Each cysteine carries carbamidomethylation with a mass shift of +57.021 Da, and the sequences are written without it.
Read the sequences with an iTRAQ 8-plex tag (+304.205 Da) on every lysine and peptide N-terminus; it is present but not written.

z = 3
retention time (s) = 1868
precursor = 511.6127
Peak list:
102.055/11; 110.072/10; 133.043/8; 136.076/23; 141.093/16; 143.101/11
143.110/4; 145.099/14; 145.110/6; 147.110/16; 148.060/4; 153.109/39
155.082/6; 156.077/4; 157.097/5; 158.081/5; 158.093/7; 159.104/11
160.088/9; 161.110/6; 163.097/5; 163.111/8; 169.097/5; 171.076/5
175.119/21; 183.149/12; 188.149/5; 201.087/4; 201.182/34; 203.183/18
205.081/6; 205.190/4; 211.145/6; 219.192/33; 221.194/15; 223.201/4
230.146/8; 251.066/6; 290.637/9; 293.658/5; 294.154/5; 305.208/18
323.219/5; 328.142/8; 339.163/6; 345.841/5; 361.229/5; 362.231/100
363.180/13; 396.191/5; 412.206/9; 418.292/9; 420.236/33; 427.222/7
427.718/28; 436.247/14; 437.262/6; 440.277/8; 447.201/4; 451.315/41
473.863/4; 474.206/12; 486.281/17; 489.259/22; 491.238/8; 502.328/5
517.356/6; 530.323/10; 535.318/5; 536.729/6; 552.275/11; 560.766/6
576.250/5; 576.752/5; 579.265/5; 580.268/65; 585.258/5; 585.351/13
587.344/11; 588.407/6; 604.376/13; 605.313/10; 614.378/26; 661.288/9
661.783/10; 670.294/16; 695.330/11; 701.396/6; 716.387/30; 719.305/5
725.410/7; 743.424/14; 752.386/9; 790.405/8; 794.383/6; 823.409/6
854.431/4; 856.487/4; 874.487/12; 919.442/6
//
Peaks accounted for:
  451.315 y1 +K
  614.378 y2 +Y
  743.424 y3 +E
  420.236 b1 +D
  580.268 b2 +C
  790.405 b4 +PL
  919.442 b5 +E
  725.410 y3-H2O
  552.275 a2
  102.055 imm(E)
  133.043 imm(C(cam))
  136.076 imm(Y)
  305.208 whole tag
Putative IDs:
1. DCPLEYK [high, 98%]
PTMs: only the fixed ones | Theoretical neutral mass: 1531.8166 Da | Precursor error: -0.2 ppm | Explained intensity: 23% | Backbone bonds with an ion: 5 of 6 | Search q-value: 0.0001 | Protein match: T-complex protein 1 subunit gamma (C7M84_004987, A0A3R7MH58) | Residues whose order the peaks leave open: P3-L4

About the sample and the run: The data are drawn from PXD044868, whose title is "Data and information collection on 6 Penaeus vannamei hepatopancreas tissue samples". The biological source of the sample is Penaeus vannamei. Sample conditions: material: hepatopancreas; treatment: white spot syndrome virus infection; time: 12 h post infection. Digestion enzyme: trypsin. Instrument of acquisition: Q Exactive HF.